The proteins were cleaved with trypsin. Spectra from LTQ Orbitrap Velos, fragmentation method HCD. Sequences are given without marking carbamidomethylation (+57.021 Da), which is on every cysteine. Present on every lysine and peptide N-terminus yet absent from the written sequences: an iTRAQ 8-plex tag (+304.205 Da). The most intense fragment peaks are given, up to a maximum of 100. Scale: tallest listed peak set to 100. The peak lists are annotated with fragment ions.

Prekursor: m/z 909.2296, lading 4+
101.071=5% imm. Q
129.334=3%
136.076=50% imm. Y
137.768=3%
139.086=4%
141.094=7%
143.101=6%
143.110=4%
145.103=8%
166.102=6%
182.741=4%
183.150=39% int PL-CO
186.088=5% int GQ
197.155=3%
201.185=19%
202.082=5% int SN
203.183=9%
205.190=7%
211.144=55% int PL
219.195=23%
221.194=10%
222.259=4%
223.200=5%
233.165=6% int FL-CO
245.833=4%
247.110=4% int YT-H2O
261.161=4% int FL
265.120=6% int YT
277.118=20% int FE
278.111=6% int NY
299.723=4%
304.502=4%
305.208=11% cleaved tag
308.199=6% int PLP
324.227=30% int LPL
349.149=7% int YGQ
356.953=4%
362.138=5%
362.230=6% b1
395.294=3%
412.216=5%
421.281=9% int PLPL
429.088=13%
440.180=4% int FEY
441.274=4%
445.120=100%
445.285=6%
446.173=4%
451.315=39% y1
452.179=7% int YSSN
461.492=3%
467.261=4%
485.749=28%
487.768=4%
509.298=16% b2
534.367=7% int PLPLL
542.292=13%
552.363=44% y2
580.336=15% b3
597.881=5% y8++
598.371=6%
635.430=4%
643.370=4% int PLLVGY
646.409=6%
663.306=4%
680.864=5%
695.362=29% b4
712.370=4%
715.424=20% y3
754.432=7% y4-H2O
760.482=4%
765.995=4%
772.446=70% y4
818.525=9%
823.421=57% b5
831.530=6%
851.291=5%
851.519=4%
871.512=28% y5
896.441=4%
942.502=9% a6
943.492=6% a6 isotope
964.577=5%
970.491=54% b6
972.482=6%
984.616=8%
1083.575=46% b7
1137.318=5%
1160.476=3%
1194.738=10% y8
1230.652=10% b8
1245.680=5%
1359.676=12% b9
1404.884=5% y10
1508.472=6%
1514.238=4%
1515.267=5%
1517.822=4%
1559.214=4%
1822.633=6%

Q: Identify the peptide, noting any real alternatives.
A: {"GFADQFLFEYSSNYGQAPLPLLVGYTK": 0.99}

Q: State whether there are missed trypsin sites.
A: No.

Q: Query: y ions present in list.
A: y1, y2, y3, y4, y5, y8 and y10.

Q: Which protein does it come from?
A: Vitamin D-binding protein (Gc, P04276, Rattus norvegicus), residues 154 to 180.